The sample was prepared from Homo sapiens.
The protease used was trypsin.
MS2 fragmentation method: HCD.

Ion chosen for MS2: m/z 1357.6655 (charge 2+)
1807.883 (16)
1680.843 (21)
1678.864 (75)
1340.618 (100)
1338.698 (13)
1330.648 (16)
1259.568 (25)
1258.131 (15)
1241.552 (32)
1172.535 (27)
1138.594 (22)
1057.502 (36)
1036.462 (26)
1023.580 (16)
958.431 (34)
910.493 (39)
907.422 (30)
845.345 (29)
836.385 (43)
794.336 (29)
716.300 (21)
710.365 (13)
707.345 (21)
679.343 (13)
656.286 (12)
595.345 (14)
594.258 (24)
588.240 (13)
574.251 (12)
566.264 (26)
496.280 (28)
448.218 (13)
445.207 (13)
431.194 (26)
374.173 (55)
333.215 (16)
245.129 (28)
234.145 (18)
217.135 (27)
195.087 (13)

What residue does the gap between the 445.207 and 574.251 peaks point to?
It works out to 129.044, which fits glutamate (E) (residue mass 129.043).

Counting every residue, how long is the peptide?
The peptide is 24 residues long.

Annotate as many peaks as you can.
y2 (234.145); y3 (333.215); y4 (496.280); y5 (595.345); y6 (710.365); y8 (910.493); y9 (1023.580); y10 (1138.594); y12 (1338.698); y15 (1678.864); y16 (1807.883); b4 (445.207); b5 (574.251); b7 (794.336); b8 (907.422); b9 (1036.462); int(EPF) (374.173); int(PFEG) (431.194); int(PFEGY) (594.258); int(PNETVD) (656.286); int(PFEGYL) (707.345)

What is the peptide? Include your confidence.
{"AEPFEGYLEPNETVDISLDVYVSK": "very high"}

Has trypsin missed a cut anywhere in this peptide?
The peptide contains none.

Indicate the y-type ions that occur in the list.
y2, y3, y4, y5, y6, y8, y9, y10, y12, y15 and y16.